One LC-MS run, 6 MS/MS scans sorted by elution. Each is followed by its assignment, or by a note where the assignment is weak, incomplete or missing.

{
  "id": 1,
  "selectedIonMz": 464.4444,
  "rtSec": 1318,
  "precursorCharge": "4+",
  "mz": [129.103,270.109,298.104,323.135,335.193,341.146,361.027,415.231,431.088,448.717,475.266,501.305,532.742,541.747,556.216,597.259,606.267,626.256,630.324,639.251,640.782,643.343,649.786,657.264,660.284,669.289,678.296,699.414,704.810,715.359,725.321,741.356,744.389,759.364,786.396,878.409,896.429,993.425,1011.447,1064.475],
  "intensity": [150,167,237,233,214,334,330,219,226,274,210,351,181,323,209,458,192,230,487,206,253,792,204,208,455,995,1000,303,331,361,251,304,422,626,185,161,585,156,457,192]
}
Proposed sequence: no peptide assigned
Precursor neutral mass: 1853.748 Da

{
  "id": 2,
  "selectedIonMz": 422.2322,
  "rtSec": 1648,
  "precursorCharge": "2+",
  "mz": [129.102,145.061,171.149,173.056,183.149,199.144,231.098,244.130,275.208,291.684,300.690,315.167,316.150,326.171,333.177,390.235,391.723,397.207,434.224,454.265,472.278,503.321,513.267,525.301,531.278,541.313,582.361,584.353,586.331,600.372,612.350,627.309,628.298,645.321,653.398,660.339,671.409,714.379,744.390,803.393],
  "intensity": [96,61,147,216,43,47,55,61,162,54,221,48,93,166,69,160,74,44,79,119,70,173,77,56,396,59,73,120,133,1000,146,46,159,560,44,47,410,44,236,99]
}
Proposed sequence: (+43.01)-EAPIDKK
Confidence: 0.90
Other candidates: nothing close
Modified residues: carbamylation on the N-terminus | Elemental formula: C36H62N10O13 | Precursor neutral mass: 842.450 Da
Matched peaks: 129.102 = y1-18; 145.061 = a1; 173.056 = b1; 244.130 = int DK; 275.208 = y2; 291.684 = y5-18^2; 300.690 = y5^2; 326.171 = int PID; 390.235 = y3; 397.207 = int APID; 454.265 = int PIDK; 503.321 = y4; 582.361 = y5-18; 600.372 = y5; 653.398 = y6-18; 671.409 = y6

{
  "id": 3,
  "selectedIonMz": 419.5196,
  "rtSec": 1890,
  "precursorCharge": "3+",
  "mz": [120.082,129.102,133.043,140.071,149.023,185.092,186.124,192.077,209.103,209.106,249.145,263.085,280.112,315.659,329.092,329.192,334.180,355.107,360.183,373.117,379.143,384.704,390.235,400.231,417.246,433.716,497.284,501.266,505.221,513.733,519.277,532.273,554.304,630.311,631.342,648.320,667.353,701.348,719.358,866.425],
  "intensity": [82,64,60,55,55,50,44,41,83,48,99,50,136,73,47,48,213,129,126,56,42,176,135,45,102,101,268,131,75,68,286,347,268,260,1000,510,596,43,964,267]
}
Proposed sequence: ETC(+57.02)FAEEGK(+58.01)K
Confidence: 0.70
Other candidates: nothing close
Precursor neutral mass: 1255.537 Da
Matched peaks: 120.082 = immonium F; 129.102 = y1-18; 133.043 = immonium C(cam); 315.659 = y5-18^2; 360.183 = y6^2; 373.117 = b3-18; 379.143 = int C(+57.02)FA; 390.235 = y3; 433.716 = y7^2; 501.266 = y4-18; 505.221 = y8-17^2; 513.733 = y8^2; 519.277 = y4; 630.311 = y5-18; 648.320 = y5; 701.348 = y6-18; 719.358 = y6; 866.425 = y7

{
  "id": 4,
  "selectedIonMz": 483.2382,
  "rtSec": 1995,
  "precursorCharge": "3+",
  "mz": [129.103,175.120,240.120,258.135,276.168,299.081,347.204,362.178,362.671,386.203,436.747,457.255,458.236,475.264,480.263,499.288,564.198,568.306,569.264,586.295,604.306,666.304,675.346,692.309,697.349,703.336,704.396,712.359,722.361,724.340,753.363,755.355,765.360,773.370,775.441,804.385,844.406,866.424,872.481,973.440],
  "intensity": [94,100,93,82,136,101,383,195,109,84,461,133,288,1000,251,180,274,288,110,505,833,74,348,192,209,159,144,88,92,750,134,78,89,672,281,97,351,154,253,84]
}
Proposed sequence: none found
Precursor neutral mass: 1446.693 Da

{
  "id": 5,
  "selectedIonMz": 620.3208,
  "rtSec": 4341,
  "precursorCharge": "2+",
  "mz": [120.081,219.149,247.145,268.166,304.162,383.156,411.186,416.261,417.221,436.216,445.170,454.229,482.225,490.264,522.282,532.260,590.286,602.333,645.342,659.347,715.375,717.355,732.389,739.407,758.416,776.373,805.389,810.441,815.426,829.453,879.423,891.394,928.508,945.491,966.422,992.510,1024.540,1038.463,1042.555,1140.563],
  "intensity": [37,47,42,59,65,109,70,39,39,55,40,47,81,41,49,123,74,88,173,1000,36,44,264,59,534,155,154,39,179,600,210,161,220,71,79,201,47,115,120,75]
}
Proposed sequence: VN(-17.03)VDAVGGEALGR
Confidence: 0.70
Other candidates: nothing close
Precursor neutral mass: 1238.627 Da
Matched peaks: 268.166 = a3; 383.156 = int N(-17.03)VDA; 411.186 = b4; 416.261 = y4; 454.229 = a5; 482.225 = b5; 522.282 = y11^2; 659.347 = y7; 758.416 = y8; 829.453 = y9; 1140.563 = y12

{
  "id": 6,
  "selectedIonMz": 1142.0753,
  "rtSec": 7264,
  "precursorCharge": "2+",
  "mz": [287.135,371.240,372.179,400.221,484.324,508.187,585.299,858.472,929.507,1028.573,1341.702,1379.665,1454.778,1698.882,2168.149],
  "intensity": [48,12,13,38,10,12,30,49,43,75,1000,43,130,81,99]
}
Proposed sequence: (+43.01)-TAAINADELPTDVAGGEVLLDR
Confidence: 0.35
Other candidates: nothing close
Precursor neutral mass: 2282.136 Da
Matched peaks: 287.135 = b3; 400.221 = b4; 585.299 = b6; 858.472 = y8; 929.507 = y9; 1028.573 = y10; 1341.702 = y13; 1454.778 = y14

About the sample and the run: Origin (species): Homo sapiens. Sample details: material: synovial tissue biopsy; clinical group: rheumatoid arthritis, myeloid pathotype; treatment: none (treatment-naive); extract: total proteome. Protease for the digest: trypsin. Mass spectrometer used: Q Exactive.